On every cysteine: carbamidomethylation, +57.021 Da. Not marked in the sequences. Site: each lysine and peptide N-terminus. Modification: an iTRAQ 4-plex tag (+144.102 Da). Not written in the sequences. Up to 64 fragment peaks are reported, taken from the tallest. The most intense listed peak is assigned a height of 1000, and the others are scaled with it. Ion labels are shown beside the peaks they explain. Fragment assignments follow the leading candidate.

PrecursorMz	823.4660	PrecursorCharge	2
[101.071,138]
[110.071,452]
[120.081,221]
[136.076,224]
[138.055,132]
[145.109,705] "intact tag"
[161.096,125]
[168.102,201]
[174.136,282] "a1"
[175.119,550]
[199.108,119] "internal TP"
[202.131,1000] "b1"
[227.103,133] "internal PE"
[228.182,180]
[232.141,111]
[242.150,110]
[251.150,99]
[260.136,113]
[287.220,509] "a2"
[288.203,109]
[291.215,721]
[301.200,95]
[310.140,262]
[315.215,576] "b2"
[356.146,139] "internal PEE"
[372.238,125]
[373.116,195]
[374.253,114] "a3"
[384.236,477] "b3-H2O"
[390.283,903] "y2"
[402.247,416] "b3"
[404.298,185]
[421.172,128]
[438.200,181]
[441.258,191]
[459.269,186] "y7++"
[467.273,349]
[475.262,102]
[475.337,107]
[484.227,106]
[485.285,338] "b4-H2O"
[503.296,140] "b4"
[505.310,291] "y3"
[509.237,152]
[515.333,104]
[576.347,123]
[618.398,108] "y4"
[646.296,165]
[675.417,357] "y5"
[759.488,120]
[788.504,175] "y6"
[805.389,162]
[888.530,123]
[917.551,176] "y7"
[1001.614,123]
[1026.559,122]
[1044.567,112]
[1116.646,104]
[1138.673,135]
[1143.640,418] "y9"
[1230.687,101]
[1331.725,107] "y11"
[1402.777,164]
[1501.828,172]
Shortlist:
#1 GISTPEELGLDKV | 99%
Mods: only the fixed ones
Formula: C67[13C]6H124N16[15N]2O24
Error: -0.2 ppm
Share of listed intensity explained: 51%
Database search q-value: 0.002
Source protein: Cytochrome c oxidase subunit 5A, mitochondrial (Cox5a, P12787)
Position in protein: 134-146
Peptide ends: one end was not made by the enzyme
Stretches of unproven order: P5-E6, K12-V13

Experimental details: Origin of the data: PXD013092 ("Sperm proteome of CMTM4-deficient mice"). The sample material stems from Mus musculus. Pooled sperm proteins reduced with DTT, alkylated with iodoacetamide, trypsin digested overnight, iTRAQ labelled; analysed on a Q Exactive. Experimental condition: material: sperm; itraq mix: Cmtm4 knockout and wild type. Enzymatic digestion was performed using trypsin. Spectra were acquired on Q Exactive.